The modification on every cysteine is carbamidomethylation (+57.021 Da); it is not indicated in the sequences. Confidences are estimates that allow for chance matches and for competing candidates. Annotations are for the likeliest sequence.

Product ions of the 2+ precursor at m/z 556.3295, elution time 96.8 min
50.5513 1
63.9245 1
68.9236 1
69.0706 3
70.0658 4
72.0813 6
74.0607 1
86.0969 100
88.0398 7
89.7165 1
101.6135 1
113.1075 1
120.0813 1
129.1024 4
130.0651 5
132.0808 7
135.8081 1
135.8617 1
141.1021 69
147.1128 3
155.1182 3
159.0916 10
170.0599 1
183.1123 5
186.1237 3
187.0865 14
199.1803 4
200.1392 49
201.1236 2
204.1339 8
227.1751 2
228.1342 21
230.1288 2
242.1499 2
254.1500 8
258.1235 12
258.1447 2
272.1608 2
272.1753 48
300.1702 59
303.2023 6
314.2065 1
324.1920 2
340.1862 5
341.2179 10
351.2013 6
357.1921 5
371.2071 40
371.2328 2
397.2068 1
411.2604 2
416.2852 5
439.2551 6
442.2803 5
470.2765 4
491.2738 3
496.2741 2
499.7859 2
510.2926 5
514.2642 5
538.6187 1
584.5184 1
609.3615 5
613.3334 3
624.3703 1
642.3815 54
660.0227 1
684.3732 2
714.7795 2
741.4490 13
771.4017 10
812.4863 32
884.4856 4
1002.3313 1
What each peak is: 147.11: y1+ | 204.13: y2+ | 303.20: y3+ | 416.29: y4+ | 642.38: y6+ | 741.45: y7+ | 371.23: y7++ | 812.49: y8+ | 499.79: y9++ | 300.17: b2+ | 371.21: b3+ | 470.28: b4+ | 129.10: y1-H2O+ | 186.12: y2-H2O+ | 624.37: y6-H2O+ | 491.27: y9-NH3++ | 272.18: a2+ | 442.28: a4+ | 230.13: internal WA-CO | 258.12: internal WA | 340.19: internal PEL | 357.19: internal WAV | 397.21: internal AVPE | 439.26: internal VPEL | 496.27: internal PELVG | 70.07: immonium P | 72.08: immonium V | 86.10: immonium L/I | 159.09: immonium W
Suggested sequence: IWAVPELVGK
Estimated confidence: secure
Formula: C54H86N12O13 | Monoisotopic mass: 1110.6437 Da | Precursor mass error: +0.6 ppm | Explained intensity: 62% | Protein: asparagine--tRNA ligase (CNAG_02418, J9VPU9) | Protein's organism: Cryptococcus neoformans | Order not fixed by the main ion series: P5-E6
Looks chimeric with: NLLSAVYFGK [z=2] - 228.13: b2+ | 341.22: b3+ | 351.20: y3+ | 514.26: y4+ | 613.33: y5+ | 684.37: y6+ | 771.40: y7+ | 884.49: y8+

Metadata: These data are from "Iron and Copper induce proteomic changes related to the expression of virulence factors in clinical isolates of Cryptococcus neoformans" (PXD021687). Sample species: Cryptococcus neoformans VNI. Recorded for this sample: strain: clinical isolate 2807 (VNI); material: cytoplasmic protein extract of yeast cells; medium: minimal medium. Proteins were digested with trypsin. The instrument was Q Exactive HF.